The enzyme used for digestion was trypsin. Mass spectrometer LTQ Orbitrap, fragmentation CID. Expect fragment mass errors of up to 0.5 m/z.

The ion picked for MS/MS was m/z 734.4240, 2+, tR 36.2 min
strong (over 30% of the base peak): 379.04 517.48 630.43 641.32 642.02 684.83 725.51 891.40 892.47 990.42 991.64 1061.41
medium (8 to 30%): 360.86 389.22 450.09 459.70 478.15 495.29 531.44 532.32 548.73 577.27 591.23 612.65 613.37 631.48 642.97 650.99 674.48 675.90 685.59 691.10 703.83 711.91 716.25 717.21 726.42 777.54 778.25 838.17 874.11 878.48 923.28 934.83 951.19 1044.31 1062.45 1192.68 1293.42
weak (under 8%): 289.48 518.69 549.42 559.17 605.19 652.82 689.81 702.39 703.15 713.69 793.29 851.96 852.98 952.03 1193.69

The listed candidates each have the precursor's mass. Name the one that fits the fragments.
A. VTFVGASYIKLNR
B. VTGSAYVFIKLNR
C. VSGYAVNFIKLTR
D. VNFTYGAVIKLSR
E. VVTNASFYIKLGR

C (VSGYAVNFIKLTR).

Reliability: secure, 99%
Peak assignments:
891.40	y7
684.83	y12^2
641.32	y11^2
990.42	y8
725.51	parent-18^2
1061.41	y9
517.48	y4
379.04	a4
630.43	y5
892.47	y7 M+1
531.44	y9^2 or b10-18^2
478.15	b5
389.22	y3
1192.68	b11
777.54	y6
450.09	a5
838.17	b8
631.48	y5 M+1
691.10	b7
577.27	b6
1193.69	b11 M+1
559.17	b6-18